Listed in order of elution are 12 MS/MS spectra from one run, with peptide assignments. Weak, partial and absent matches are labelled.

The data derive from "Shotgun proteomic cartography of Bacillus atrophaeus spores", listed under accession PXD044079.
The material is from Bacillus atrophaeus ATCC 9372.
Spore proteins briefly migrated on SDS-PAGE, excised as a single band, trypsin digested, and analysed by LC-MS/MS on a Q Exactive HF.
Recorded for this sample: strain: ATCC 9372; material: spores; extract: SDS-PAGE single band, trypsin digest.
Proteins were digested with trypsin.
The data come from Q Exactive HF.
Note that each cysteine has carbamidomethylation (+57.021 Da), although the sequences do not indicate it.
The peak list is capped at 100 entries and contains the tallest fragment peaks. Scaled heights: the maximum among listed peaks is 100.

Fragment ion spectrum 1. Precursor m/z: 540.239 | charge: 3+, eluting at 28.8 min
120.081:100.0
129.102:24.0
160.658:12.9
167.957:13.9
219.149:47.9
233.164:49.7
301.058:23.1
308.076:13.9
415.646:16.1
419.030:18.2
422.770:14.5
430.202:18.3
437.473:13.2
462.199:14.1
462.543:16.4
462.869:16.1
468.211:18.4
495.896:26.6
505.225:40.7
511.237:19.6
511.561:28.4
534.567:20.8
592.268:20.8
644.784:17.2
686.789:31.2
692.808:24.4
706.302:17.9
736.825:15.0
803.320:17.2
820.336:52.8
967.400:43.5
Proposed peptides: {"FVKREEIGGESNES plus a calcium ion in place of two protons (+37.947 Da), site not determined": "40%"}
Matched peaks: Imm-F at 120.08 | a2 at 219.15 | precursor-17^3 at 534.57 | b10^2 at 592.27 | y12^2 at 686.79 | b12^2 at 692.81

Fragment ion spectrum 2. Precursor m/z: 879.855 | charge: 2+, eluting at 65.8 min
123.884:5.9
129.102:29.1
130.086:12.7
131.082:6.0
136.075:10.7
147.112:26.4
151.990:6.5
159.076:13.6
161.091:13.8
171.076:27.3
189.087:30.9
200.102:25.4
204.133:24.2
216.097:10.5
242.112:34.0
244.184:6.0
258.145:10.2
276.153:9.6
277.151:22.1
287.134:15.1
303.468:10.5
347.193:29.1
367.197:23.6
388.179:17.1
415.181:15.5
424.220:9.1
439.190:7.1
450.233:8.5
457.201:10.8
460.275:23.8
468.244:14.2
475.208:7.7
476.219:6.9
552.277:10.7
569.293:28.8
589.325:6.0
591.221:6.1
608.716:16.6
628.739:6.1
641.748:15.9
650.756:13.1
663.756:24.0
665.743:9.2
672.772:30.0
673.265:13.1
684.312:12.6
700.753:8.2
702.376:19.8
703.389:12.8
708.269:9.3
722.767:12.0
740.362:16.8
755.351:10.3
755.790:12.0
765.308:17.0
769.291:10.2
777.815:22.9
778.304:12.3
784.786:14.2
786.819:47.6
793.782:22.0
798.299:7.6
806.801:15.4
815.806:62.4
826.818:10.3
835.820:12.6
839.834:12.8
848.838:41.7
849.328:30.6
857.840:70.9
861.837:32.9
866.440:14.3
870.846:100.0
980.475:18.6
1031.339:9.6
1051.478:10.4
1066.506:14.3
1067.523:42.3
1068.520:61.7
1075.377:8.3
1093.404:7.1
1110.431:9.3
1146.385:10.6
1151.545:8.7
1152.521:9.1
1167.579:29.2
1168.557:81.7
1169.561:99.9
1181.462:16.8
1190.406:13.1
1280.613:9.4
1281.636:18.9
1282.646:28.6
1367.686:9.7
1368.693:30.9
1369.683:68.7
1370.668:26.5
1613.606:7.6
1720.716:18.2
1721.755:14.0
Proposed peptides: {"ADIDYATSEADTTYGK + a calcium ion in place of two protons (+37.947 Da) (site open)": "90%"}
Matched peaks: y1-18 at 129.10 | y1-17 at 130.09 | Imm-Y at 136.08 | y1 at 147.11 | a2 at 159.08 | y2 at 204.13 | y3 at 367.20 | b4 at 415.18 | y4-18 at 450.23 | y4 at 468.24 | y5-17 at 552.28 | y5 at 569.29 | y12-18^2 at 663.76 | y12^2 at 672.77 | y6 at 684.31 | y7 at 755.35 | y14-18^2 at 777.82 | y14-17^2 at 778.30 | y14^2 at 786.82 | y15-17^2 at 835.82 | precursor-18^2 at 870.85 | b10 at 1075.38 | y10-17 at 1093.40 | y10 at 1110.43 | y11 at 1181.46 | b11 at 1190.41

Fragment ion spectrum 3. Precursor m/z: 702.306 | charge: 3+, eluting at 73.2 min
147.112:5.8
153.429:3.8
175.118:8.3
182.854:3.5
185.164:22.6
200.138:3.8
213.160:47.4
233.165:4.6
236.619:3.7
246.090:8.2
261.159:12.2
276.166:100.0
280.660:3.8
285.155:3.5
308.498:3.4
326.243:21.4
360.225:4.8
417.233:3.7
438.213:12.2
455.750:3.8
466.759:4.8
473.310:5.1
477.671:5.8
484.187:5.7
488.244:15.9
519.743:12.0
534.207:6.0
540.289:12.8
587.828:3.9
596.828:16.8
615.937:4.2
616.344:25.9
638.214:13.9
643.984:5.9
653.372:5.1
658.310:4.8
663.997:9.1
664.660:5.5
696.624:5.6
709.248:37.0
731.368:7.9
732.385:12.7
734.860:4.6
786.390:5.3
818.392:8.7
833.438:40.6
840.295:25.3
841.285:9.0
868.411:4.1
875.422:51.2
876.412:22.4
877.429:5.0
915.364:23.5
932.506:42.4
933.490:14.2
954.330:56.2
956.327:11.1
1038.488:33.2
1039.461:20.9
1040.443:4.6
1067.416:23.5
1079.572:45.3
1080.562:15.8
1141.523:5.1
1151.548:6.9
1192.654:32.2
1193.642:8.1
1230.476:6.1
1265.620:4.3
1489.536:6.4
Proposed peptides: {"M(+15.99)TYED(-18.01)AMNLYGSDKPDTR": "35%", "M(+15.99)TYE(-18.01)DAMNLYGSDKPDTR": "30%", "M(+15.99)T(-18.01)YEDAMNLYGSDKPDTR": "20%"}
Matched peaks for the leading candidate: y1 at 175.12 | int. MN at 246.09 | y2 at 276.17 | y8^2 at 438.21 | y4 at 488.24 | y9^2 at 519.74 | y5 at 616.34 | b5 at 638.21 | precursor-17^3 at 696.62 | b6 at 709.25 | y6 at 731.37 | y7 at 818.39 | b7 at 840.30 | y8 at 875.42 | b16^2 at 915.36 | b8 at 954.33 | y9 at 1038.49 | b9 at 1067.42 | y10 at 1151.55 | b10 at 1230.48 | y11 at 1265.62 | b13 at 1489.54

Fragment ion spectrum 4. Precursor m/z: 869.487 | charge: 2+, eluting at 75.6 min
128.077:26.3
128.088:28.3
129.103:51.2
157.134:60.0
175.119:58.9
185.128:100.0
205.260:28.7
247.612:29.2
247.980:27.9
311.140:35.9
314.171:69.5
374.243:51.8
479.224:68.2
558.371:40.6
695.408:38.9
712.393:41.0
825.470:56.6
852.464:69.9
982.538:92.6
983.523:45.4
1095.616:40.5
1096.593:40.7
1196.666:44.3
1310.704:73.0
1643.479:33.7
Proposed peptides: {"AIELGGTITGEHGVGVVK with an M+1 precursor": "90%"}
Matched peaks: y1-18 at 129.10 | a2 at 157.13 | b2 at 185.13 | b3 at 314.17 | y15^2 at 712.39 | y10 at 982.54 | y11 at 1095.62 | y12 at 1196.67 | y14 at 1310.70

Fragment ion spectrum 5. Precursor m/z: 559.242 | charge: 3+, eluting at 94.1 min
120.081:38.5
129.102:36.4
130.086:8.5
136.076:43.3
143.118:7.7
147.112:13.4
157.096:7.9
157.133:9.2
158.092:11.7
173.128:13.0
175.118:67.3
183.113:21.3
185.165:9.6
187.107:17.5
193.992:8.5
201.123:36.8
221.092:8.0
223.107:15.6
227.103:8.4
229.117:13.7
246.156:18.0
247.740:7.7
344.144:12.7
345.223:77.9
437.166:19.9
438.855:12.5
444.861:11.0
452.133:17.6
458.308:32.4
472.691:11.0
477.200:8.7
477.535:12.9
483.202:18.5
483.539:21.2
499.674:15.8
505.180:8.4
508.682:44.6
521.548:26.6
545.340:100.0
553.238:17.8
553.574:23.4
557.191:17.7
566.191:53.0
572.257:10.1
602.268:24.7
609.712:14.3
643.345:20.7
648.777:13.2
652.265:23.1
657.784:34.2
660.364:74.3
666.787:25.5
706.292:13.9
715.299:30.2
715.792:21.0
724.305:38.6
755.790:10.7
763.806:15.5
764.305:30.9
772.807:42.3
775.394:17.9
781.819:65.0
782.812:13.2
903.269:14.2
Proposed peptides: {"LDDEGSFVDDSIVAR, carrying a calcium ion in place of two protons (+37.947 Da) at an undetermined site": "90%"}
Matched peaks: Imm-F at 120.08 | y1-17 at 158.09 | y1 at 175.12 | a2 at 201.12 | b2 at 229.12 | y2 at 246.16 | b3 at 344.14 | y3 at 345.22 | y12^3 at 444.86 | y4 at 458.31 | y13^3 at 483.20 | y13^3+i at 483.54 | y14^3 at 521.55 | y5 at 545.34 | precursor-18^3 at 553.24 | precursor-18^3+i at 553.57 | y11^2 at 602.27 | y6-17 at 643.35 | y12-18^2 at 657.78 | y6 at 660.36 | y12^2 at 666.79 | y13-18^2 at 715.30 | y13-17^2 at 715.79 | y13^2 at 724.31 | b7 at 764.31 | y14-18^2 at 772.81 | y14^2 at 781.82

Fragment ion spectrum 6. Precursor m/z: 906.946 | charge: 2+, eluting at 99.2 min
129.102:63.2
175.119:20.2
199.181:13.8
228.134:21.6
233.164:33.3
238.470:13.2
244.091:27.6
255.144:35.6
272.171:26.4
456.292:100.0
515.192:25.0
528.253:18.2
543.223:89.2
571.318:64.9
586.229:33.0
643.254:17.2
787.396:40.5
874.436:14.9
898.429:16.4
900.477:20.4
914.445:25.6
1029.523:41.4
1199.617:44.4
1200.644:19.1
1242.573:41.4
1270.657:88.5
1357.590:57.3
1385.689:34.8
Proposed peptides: no peptide assigned

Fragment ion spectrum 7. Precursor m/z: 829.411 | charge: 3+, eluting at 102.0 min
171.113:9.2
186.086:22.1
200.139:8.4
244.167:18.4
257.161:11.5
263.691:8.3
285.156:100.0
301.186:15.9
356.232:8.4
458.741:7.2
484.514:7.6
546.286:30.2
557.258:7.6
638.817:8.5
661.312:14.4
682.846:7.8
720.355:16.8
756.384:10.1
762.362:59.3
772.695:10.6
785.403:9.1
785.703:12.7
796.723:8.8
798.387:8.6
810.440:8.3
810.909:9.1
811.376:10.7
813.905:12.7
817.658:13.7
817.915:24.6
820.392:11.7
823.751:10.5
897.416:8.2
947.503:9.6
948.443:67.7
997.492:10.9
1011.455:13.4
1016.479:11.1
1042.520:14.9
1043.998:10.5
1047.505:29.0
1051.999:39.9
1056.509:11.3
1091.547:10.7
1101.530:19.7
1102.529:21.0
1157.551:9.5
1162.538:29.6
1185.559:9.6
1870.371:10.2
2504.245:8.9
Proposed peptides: {"VGQVANYDKLTLDVWTDGSTGPK plus a sodium ion in place of a proton (+21.982 Da), site not determined": "90%"}
Matched peaks: int. VA at 171.11 | int. GQ at 186.09 | y2 at 244.17 | a3 at 257.16 | b3 at 285.16 | y3 at 301.19 | y6 at 546.29 | y7 at 661.31 | b13^2 at 720.36 | y8 at 762.36 | y9 at 948.44 | y18^2 at 1016.48 | y10 at 1047.51 | y19^2 at 1052.00 | y20^2 at 1101.53 | y11 at 1162.54 | y22-17^2 at 1185.56

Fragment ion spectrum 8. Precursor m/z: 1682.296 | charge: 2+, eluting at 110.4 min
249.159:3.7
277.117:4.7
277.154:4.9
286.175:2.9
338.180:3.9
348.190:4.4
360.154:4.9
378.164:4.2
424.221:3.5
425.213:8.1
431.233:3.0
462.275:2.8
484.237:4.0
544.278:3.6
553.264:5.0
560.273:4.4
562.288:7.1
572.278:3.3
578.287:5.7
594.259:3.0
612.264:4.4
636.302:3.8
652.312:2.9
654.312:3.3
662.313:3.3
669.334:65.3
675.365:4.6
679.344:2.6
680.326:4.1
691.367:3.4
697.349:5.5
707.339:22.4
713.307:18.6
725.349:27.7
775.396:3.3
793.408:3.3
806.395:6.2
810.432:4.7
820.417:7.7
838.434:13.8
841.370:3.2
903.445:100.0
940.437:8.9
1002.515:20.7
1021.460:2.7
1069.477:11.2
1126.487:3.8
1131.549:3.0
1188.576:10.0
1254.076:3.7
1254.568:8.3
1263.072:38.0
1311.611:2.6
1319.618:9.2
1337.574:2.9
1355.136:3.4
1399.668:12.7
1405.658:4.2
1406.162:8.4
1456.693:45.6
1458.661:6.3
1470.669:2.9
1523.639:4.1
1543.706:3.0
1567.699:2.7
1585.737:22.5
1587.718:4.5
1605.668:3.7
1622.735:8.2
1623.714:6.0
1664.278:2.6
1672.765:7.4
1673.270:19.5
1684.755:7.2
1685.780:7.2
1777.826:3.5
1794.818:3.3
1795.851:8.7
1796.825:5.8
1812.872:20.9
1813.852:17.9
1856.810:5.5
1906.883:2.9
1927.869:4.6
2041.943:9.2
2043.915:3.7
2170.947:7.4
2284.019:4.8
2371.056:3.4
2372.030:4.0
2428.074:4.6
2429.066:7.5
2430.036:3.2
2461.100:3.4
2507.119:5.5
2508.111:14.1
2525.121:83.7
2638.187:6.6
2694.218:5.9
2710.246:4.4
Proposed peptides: {"YIFETALPGSLENDQVEGPNGEVPHPFSYR with an M+1 precursor": "99%"}
Matched peaks: a2 at 249.16 | int. FE at 277.12 | b2 at 277.15 | int. TAL at 286.18 | y2 at 338.18 | int. FET-18 at 360.15 | int. FET at 378.16 | b3 at 424.22 | y3 at 425.21 | int. PGSLE at 484.24 | b4 at 553.26 | y4 at 572.28 | b5-18 at 636.30 | y5-17 at 652.31 | b5 at 654.31 | y5 at 669.33 | a6 at 697.35 | b6-18 at 707.34 | b6 at 725.35 | y6 at 806.40 | a7 at 810.43 | b7-18 at 820.42 | b7 at 838.43 | y7 at 903.45 | y8 at 1002.52 | y18^2 at 1021.46 | y9 at 1131.55 | y10 at 1188.58 | y23-18^2 at 1254.08 | y23-17^2 at 1254.57 | y23^2 at 1263.07 | y24^2 at 1319.62 | y25^2 at 1355.14 | y12 at 1399.67 | y26^2 at 1405.66 | y26^2+i at 1406.16 | y13 at 1456.69 | y28^2 at 1543.71 | y14-18 at 1567.70 | y14 at 1585.74 | precursor-18^2 at 1672.77 | precursor-17^2 at 1673.27 | b16 at 1777.83 | y16-18 at 1794.82 | y16-17 at 1795.85 | y16 at 1812.87 | b17 at 1906.88 | y17 at 1927.87 | y18 at 2041.94 | b19-17 at 2043.92 | y19 at 2170.95 | y20 at 2284.02 | y21 at 2371.06 | y22 at 2428.07 | y22+i at 2429.07 | y23-18 at 2507.12 | y23-17 at 2508.11 | y23 at 2525.12 | y24 at 2638.19 | b25 at 2694.22

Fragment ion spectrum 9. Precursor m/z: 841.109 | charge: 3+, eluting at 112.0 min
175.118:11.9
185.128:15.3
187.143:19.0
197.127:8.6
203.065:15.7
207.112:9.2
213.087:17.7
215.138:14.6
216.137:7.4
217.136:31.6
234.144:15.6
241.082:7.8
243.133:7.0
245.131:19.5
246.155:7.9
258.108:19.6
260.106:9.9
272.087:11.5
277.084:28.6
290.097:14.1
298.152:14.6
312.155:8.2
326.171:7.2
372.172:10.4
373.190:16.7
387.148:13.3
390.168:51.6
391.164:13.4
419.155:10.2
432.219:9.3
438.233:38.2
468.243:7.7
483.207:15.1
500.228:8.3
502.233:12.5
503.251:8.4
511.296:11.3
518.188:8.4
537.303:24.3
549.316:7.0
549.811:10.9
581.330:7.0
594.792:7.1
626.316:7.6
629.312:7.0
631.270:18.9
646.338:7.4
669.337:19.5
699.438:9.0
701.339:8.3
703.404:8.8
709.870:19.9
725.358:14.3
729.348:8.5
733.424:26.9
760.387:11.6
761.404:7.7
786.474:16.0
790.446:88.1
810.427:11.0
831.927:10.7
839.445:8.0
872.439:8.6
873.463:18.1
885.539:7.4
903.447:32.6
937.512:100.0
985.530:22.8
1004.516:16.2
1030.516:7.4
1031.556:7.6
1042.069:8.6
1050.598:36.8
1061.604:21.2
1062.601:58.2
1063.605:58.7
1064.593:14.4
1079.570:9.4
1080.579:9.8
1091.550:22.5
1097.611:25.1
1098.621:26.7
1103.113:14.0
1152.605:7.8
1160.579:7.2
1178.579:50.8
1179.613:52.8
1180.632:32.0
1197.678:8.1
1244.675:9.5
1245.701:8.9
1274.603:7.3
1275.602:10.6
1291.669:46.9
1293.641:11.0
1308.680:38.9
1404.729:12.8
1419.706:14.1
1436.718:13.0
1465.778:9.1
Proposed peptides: {"SDSFIFNLGHGVFPDVSPDVLKK with an M+3 precursor": "60%", "SDSFIFN(+0.98)LGHGVFPDVSPDVLKK with an M+2 precursor": "20%"}
Matched peaks for the leading candidate: b2 at 203.07 | b3-18 at 272.09 | b3 at 290.10 | b4-18 at 419.16 | y10^2 at 549.32 | y6 at 699.44 | y7 at 786.47 | y8 at 885.54 | y10-17 at 1080.58 | y10 at 1097.61 | y10+i at 1098.62 | y11 at 1244.68 | b12 at 1274.60 | b12+i at 1275.60

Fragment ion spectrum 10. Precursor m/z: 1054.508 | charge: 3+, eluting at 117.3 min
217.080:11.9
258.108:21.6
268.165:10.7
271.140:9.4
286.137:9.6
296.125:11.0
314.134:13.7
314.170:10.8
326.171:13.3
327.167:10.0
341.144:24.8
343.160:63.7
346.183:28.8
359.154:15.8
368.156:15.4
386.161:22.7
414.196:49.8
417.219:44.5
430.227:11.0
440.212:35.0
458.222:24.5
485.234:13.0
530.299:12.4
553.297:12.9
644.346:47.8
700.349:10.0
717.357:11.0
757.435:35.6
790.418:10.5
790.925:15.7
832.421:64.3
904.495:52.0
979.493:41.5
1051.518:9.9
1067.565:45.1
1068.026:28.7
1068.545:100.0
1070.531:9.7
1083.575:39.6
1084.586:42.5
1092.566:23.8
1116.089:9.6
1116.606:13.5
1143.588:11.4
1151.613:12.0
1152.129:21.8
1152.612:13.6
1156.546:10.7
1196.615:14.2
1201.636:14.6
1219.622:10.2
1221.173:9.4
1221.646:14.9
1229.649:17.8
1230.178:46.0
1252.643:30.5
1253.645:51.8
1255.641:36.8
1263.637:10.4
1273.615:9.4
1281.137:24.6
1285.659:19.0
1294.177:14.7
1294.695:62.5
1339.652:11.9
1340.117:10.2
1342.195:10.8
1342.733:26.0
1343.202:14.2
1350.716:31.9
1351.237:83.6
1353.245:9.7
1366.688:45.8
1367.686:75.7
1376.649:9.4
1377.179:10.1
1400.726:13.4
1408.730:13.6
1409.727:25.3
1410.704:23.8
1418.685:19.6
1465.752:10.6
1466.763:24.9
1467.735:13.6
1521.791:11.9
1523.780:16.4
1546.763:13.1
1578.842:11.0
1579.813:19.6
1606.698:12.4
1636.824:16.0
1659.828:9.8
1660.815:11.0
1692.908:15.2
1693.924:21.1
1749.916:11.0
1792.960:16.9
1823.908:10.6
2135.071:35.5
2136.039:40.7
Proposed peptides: {"DVQAADPDTLPNTYLQYYLFPDDMVKK with an M+1 precursor": "90%"}
Matched peaks: b3 at 343.16 | b4 at 414.20 | b5 at 485.23 | y6-18 at 717.36 | y7 at 832.42 | y8 at 979.49 | y17^2 at 1068.03 | y9 at 1092.57 | y10 at 1255.64 | y21^2 at 1281.14 | y11 at 1418.69 | y12 at 1546.76 | y13 at 1659.83 | y17 at 2135.07

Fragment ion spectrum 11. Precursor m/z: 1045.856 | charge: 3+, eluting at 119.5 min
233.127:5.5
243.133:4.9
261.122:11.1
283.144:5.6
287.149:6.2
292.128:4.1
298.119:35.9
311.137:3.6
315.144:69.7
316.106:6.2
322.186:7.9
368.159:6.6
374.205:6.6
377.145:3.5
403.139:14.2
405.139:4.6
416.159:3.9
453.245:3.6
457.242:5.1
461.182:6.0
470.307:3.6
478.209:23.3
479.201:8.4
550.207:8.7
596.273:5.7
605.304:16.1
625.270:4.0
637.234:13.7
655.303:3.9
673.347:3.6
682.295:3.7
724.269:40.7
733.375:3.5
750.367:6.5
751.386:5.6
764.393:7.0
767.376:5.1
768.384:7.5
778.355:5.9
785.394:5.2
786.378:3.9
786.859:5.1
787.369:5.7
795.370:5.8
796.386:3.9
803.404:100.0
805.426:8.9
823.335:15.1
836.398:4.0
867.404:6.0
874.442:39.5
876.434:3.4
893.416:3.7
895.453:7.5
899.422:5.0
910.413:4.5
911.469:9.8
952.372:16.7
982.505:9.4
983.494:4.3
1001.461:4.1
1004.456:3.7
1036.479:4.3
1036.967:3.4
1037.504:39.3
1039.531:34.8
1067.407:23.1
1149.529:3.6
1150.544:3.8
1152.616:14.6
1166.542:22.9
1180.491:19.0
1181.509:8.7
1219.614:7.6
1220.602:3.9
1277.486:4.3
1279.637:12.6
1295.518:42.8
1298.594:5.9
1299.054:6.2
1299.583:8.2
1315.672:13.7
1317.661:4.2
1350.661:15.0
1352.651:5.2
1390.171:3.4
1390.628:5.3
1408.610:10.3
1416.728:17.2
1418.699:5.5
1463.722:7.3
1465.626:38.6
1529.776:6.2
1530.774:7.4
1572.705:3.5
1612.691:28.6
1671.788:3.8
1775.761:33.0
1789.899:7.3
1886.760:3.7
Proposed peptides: {"EKYAYIMTELSNEVIALEYAPTPGEFR with an M+1 precursor": "99%"}
Matched peaks: y2 at 322.19 | y5 at 605.30 | b5 at 655.30 | b6-18 at 750.37 | b6 at 768.38 | b13-17^2 at 778.36 | y7-18 at 785.39 | y7-17 at 786.38 | b13^2 at 786.86 | y7 at 803.40 | b14^2 at 836.40 | y8 at 874.44 | b7 at 899.42 | y9 at 1037.50 | precursor-18^3 at 1039.53 | y10-17 at 1149.53 | y10 at 1166.54 | y11 at 1279.64 | y12 at 1350.66 | b13 at 1572.71 | b14 at 1671.79

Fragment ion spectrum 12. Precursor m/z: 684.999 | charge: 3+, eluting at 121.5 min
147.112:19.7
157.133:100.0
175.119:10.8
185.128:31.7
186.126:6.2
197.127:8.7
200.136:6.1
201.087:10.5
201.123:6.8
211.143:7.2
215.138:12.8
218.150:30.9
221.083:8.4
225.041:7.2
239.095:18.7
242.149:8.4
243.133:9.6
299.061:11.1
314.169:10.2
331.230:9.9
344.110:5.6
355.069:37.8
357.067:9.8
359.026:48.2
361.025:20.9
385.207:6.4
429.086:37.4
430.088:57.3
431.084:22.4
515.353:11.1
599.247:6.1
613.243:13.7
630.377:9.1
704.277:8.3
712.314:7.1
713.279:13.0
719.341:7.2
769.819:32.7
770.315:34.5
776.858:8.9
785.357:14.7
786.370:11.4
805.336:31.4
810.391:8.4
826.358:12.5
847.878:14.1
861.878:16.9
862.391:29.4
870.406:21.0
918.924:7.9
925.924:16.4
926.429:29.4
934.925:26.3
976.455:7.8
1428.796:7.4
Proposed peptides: {"AIEAVDECLGEVVDAIIAK with a calcium ion in place of two protons (+37.947 Da); the site is not settled": "90%"}
Matched peaks: y1 at 147.11 | a2 at 157.13 | b2 at 185.13 | y2-17 at 201.12 | y2 at 218.15 | b3 at 314.17 | y3 at 331.23 | b4 at 385.21 | y5 at 515.35 | y6 at 630.38 | y14^2 at 785.36 | y16^2 at 870.41 | y17-18^2 at 925.92 | y17-17^2 at 926.43 | y17^2 at 934.93